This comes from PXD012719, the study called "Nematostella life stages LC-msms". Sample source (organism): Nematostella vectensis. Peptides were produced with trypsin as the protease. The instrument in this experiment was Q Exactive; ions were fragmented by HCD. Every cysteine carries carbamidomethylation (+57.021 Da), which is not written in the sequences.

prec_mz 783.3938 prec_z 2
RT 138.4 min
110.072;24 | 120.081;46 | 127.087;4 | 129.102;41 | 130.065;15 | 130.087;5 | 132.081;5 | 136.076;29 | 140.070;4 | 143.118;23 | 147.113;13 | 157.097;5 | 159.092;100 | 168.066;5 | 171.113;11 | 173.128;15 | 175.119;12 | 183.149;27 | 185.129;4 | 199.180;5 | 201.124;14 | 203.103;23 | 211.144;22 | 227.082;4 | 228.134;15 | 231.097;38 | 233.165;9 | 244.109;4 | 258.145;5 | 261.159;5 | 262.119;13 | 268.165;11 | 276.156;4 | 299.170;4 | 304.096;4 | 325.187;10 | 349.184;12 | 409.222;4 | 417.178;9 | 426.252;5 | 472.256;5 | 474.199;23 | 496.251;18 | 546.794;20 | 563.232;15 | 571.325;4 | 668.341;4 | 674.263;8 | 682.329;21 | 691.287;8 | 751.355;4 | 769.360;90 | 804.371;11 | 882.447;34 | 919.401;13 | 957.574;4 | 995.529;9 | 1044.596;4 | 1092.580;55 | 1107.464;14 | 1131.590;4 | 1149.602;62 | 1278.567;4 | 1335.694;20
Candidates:
#1 TEWGPLISWFSSR (99%)
Mods: none
Elemental formula: C74H104N18O20
Calculated monoisotopic mass: 1564.7674 Da
Precursor error: +3.6 ppm
Bond coverage: 10 of 12
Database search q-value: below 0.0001
Protein match: ATP synthase mitochondrial F1 complex assembly factor 2 (NEMVEDRAFT_v1g114659, A7SDZ9)
Location: 112-124
Protein's organism: Nematostella vectensis
Residues the ladder does not order: T1-E2
Peaks accounted for:
m/z 175.12: y1
m/z 349.18: y3
m/z 496.25: y4
m/z 682.33: y5
m/z 769.36: y6
m/z 882.45: y7
m/z 995.53: y8
m/z 1092.58: y9
m/z 546.79: y9^2
m/z 1149.60: y10
m/z 1335.69: y11
m/z 668.34: y11^2
m/z 231.10: b2
m/z 417.18: b3
m/z 474.20: b4
m/z 751.36: y6-18
m/z 1131.59: y10-18
m/z 203.10: a2
m/z 173.13: internal IS-28
m/z 183.15: internal PL-28
m/z 201.12: internal IS
m/z 211.14: internal PL
m/z 244.11: internal WG
m/z 268.17: internal GPL
m/z 120.08: imm(F)
m/z 159.09: imm(W)